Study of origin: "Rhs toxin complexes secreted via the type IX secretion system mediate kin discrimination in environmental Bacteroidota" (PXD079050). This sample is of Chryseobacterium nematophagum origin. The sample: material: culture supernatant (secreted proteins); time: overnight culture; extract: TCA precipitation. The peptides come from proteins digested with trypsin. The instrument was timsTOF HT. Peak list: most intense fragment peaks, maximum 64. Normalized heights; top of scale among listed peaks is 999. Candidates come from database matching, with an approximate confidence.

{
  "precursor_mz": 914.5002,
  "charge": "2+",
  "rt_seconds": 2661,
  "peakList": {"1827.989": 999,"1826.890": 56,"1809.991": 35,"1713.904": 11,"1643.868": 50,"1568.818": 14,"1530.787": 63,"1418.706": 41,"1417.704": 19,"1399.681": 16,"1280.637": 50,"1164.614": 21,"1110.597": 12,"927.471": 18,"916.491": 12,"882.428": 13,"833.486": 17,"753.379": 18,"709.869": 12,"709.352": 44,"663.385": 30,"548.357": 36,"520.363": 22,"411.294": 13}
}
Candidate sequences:
1) IAIIHN[Deamidated]GIIENYDTIK - near certain
Modifications: deamidation on N6
Monoisotopic mass: 1826.9778 Da
Precursor error: +4.4 ppm
Intensity explained: 87%
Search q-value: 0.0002
Source protein: Glutamine--fructose-6-phosphate aminotransferase [isomerizing] (glmS, A0A3M7TI62)
Location: 96-111
Protein's organism: Chryseobacterium nematophagum
Peak assignments:
411.294	b4
520.363	a5
548.357	b5
663.385	b6
709.352	y12++
753.379	y6
833.486	b8
882.428	y7
1280.637	y11
1399.681	y12-H2O
1417.704	y12
1530.787	y13
1568.818	b14
1643.868	y14
1827.989	p